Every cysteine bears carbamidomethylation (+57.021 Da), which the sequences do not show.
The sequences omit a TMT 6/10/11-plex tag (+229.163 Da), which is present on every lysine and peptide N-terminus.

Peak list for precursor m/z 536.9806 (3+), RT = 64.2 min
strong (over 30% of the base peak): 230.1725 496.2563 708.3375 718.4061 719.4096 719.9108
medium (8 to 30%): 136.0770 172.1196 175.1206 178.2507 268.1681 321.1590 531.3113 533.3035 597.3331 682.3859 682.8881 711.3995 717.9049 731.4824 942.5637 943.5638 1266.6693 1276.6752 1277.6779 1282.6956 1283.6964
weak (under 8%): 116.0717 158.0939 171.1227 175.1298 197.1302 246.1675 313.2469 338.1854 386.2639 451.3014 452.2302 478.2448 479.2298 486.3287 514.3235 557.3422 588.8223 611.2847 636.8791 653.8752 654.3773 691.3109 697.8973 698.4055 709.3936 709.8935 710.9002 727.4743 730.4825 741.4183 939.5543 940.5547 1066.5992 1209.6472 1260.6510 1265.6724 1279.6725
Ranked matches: unknown

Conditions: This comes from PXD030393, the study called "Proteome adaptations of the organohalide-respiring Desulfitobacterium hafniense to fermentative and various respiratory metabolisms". Taxon: Desulfitobacterium hafniense DCB-2. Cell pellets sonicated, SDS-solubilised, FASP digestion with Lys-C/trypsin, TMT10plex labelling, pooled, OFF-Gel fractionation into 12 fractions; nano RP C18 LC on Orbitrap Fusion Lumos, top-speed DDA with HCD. The sample: strain: DCB-2; material: cells; extract: OFF-Gel peptide fraction; fraction: 08. Proteins were digested with trypsin. Instrument and fragmentation method: Orbitrap Fusion Lumos, HCD.